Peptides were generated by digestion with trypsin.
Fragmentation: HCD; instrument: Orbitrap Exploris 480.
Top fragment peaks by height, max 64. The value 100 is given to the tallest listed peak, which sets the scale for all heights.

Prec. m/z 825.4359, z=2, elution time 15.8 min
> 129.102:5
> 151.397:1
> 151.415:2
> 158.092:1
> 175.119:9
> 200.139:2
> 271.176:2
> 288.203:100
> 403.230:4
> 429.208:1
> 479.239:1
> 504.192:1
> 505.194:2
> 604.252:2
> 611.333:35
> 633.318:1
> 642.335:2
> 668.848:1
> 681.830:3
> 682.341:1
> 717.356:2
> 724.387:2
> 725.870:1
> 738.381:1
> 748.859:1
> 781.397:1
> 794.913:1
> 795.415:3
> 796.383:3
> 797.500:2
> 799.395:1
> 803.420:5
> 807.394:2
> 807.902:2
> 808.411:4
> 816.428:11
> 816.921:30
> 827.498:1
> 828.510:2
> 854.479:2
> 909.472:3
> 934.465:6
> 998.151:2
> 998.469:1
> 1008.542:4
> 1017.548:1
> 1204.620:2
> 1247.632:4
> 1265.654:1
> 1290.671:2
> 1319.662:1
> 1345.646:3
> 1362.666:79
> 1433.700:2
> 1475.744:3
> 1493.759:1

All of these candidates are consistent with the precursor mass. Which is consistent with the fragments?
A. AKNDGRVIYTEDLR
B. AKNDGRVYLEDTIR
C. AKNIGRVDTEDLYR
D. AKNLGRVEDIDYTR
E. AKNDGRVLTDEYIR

(A)

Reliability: very high
Annotated peaks: 175.119 is y1 +R, 288.203 is y2 +L, 403.230 is y3 +D, 633.318 is y5 +TE, 796.383 is y6 +Y, 909.472 is y7 +I, 1008.542 is y8 +V, 611.333 is y10++ +GR, 668.848 is y11++ +D, 725.870 is y12++ +N, 200.139 is b2 +AK, 429.208 is b4 +ND, 642.335 is b6 +GR, 854.479 is b8 +VI, 1017.548 is b9 +Y, 1247.632 is b11 +TE, 1362.666 is b12 +D, 681.830 is b12++, 1475.744 is b13 +L, 738.381 is b13++, 158.092 is y1-NH3, 271.176 is y2-NH3, 1204.620 is y10-NH3, 1319.662 is y11-NH3, 1433.700 is y12-NH3, 717.356 is y12-NH3++, 781.397 is y13-NH3++, 724.387 is b7-NH3, 1345.646 is b12-NH3, 816.428 is parent-H2O++, 816.921 is parent-NH3++